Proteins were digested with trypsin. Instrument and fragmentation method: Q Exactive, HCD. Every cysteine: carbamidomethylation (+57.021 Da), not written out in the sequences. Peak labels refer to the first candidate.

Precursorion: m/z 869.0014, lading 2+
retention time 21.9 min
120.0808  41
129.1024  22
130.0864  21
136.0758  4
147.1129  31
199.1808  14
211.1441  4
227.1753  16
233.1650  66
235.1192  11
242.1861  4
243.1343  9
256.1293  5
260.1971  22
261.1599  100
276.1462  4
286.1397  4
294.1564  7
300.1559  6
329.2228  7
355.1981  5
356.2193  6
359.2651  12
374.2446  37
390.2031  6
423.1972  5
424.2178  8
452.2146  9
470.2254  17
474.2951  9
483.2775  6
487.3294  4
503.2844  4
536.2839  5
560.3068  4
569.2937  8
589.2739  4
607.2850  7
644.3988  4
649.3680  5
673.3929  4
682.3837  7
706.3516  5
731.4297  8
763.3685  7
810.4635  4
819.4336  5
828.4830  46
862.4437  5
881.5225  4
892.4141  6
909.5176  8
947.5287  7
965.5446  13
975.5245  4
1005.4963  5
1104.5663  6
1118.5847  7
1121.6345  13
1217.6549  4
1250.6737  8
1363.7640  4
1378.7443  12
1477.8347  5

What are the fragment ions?
y1 +K at 147.11 | y2 +L at 260.20 | y3 +V at 359.27 | y4 +D at 474.30 | y6 +AV at 644.40 | y7 +S at 731.43 | y8 +P at 828.48 | y9 +H at 965.54 | y9²⁺ at 483.28 | y11 +GV at 1121.63 | y12 +E at 1250.67 | y13 +L at 1363.76 | y13²⁺ at 682.38 | b2 +FL at 261.16 | b3 +L at 374.24 | b4 +L at 487.33 | b6 +EG at 673.39 | b8 +VH at 909.52 | b13 at 1378.74 | y1-H2O at 129.10 | y1-NH3 at 130.09 | y2-H2O at 242.19 | y9-H2O at 947.53 | a2 at 233.17 | a8 at 881.52 | int(LL-CO) at 199.18 | int(LL) at 227.18 | int(HP) at 235.12 | int(LE) at 243.13 | int(PSA) at 256.13 | int(EGV) at 286.14 | int(GVH) at 294.16 | int(LEG) at 300.16 | int(PSAV) at 355.20 | int(LLE) at 356.22 | int(EGVH) at 423.20 | int(PSAVD) at 470.23 | int(PSAVDV) at 569.29 | imm(F) at 120.08

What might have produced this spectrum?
{"FLLLEGVHPSAVDVLK": "99%"}

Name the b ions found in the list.
b2, b3, b4, b6, b8 and b13.

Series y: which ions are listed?
y1, y2, y3, y4, y6, y7, y8, y9, y11, y12 and y13.